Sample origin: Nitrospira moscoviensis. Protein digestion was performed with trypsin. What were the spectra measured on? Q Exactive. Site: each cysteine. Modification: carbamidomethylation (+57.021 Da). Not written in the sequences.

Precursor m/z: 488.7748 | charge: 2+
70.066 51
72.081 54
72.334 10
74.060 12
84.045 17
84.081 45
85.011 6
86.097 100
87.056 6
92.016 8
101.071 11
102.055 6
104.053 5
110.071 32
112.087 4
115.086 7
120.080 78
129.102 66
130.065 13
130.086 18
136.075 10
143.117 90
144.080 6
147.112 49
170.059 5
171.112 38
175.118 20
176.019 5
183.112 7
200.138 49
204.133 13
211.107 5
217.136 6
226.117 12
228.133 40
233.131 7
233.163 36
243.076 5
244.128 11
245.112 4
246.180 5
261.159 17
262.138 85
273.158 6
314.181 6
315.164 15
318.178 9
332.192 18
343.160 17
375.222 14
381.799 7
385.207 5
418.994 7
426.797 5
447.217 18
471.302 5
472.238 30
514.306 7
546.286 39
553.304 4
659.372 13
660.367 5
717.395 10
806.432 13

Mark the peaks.
147.11: y1
204.13: y2
332.19: y3
447.22: y4
546.29: y5
659.37: y6
806.43: y7
171.11: b2
318.18: b3
129.10: y1-H2O
130.09: y1-NH3
314.18: y3-H2O
315.16: y3-NH3
143.12: a2
233.16: internal FI-CO
261.16: internal FI
343.16: internal VDQ
72.08: Imm-V
84.05: Imm-Q-NH3
84.08: Imm-K-NH3
86.10: Imm-L/I
101.07: Imm-Q
120.08: Imm-F

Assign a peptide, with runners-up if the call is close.
AVFIVDQGK (99%)